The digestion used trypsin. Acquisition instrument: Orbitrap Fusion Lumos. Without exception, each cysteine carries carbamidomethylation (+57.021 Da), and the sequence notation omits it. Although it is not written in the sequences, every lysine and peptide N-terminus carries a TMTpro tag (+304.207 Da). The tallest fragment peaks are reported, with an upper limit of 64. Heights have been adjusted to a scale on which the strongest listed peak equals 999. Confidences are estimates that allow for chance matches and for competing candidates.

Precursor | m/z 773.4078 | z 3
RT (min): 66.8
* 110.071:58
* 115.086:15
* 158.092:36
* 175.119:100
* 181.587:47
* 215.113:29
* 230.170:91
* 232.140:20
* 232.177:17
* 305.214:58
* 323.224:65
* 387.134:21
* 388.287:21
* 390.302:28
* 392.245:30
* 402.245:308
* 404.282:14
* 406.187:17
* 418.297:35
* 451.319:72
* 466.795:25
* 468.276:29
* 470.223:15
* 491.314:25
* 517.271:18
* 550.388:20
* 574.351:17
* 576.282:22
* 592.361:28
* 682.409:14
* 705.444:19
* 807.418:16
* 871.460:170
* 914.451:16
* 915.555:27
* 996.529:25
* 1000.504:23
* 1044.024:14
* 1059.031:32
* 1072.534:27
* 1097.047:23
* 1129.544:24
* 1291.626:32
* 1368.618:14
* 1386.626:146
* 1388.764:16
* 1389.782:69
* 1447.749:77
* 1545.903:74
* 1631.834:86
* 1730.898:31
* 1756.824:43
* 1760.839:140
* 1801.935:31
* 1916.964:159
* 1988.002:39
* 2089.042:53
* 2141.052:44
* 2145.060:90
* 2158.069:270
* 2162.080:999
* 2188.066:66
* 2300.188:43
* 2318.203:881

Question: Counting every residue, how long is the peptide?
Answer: Length: 19 residues.

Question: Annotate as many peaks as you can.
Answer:
y1 +R 175.119
y2 +G 232.140
y4 +AV 402.245
y5 +D 517.271
y9 871.460
y10 +E 1000.504
y11 +E 1129.544
y13 +PC 1386.626
y17^2 914.451
b1 +S 392.245
b2 +V 491.314
b3 +T 592.361
b4 +L 705.444
b6^2 +AR 466.795
b10 1447.749
b12 +PS 1631.834
b13 +V 1730.898
b14 +A 1801.935
b15 +D 1916.964
b16 +A 1988.002
y1-NH3 158.092
y2-NH3 215.113
y13-H2O 1368.618
b3-H2O 574.351
b6-NH3 915.555
b12-H2O^2 807.418
precursor 2318.203
internal PCE 387.134
internal PSVAD 470.223
tag ion 305.214

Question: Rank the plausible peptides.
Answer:
1. SVTLARPCEEPSVADAVGR (very high)

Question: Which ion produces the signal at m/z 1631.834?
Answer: At m/z 1631.834 the ion is b12, which denotes the first 12 residues (SVTLARPCEEPS), charge 1+.

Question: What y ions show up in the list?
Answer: y1, y2, y4, y5, y9, y10, y11, y13 and y17.

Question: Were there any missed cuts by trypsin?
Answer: No missed cleavages.